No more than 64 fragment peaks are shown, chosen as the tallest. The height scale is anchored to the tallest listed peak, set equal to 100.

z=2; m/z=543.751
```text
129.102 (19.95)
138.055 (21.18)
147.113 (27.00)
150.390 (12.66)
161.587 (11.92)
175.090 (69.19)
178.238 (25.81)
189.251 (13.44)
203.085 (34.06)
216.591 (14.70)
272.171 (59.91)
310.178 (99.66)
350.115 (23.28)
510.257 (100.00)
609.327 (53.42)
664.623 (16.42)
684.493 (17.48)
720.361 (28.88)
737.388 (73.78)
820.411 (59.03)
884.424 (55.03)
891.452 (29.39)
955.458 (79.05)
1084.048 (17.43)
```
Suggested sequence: MAM(ox)QVAEYK
Conf.: 99%
Competing matches: none in contention
Modified residues: oxidation on M3
Chemical formula: C46H75N11O15S2
Theoretical neutral mass: 1085.4886 Da
Intensity explained: 66%
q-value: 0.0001
Protein match: Atlastin-like isoform X1 (LOC113501762, A0A7E5WDP5)
Position in protein: 591-599
Neutral mass: 1085.487 Da
Marked peaks:
```text
129.102 (19.95) y(1)-H2O
138.055 (21.18) n/a
147.113 (27.00) y(1)
150.390 (12.66) n/a
161.587 (11.92) n/a
175.090 (69.19) a(2)
178.238 (25.81) n/a
189.251 (13.44) n/a
203.085 (34.06) b(2)
216.591 (14.70) n/a
272.171 (59.91) n/a
310.178 (99.66) y(2)
350.115 (23.28) n/a
510.257 (100.00) y(4)
609.327 (53.42) y(5)
664.623 (16.42) n/a
684.493 (17.48) n/a
720.361 (28.88) y(6)-NH3
737.388 (73.78) y(6)
820.411 (59.03) n/a
884.424 (55.03) y(7)
891.452 (29.39) n/a
955.458 (79.05) y(8)
1084.048 (17.43) n/a
```

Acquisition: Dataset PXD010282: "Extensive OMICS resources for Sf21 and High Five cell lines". The study's record names Spodoptera frugiperda and Trichoplusia ni. Recorded for this sample: strain: High Five; material: cells; extract: tryptic peptides, high pH reversed-phase prefractionated; method: MaxQuant Andromeda peak list, HCD FTMS. Proteolysis was carried out with trypsin. The peak lists were processed by MaxQuant, which moves fragments of known charge to their 1+ m/z.